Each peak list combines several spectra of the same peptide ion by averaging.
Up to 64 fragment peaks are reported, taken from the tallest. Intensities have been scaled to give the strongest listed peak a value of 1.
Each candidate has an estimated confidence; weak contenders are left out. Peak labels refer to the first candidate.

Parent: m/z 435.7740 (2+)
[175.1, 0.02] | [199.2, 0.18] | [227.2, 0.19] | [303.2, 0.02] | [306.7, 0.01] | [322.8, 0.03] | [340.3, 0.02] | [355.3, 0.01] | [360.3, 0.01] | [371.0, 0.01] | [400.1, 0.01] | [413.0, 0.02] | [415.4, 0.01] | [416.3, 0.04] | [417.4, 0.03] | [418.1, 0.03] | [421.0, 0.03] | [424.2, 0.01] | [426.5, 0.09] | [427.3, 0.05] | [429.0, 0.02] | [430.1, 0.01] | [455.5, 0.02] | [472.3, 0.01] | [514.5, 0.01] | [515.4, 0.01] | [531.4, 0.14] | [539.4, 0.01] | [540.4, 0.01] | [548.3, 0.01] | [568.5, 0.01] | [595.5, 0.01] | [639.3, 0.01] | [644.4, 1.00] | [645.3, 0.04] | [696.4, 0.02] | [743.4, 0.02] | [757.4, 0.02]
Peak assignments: 175.1 = y(1) +R, 303.2 = y(2) +Q, 416.3 = y(3) +I, 531.4 = y(4) +D, 644.4 = y(5) +I, 322.8 = y(5)²⁺, 227.2 = b(2) +LI, 340.3 = b(3) +I, 199.2 = a(2), 426.5 = precursor-H2O²⁺, 645.3 = y(5)+i
Best candidate: LIIDIQR, very strong
PTMs: none
Formula: C39H71N11O11
Theoretical neutral mass: 869.5335 Da
Explained intensity: 79%
Cleavages seen: 5 of 6
Protein's organism: Schizosaccharomyces pombe

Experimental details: Sample species: Schizosaccharomyces pombe. These are CID spectra. Fragment m/z values are accurate only to about 0.5.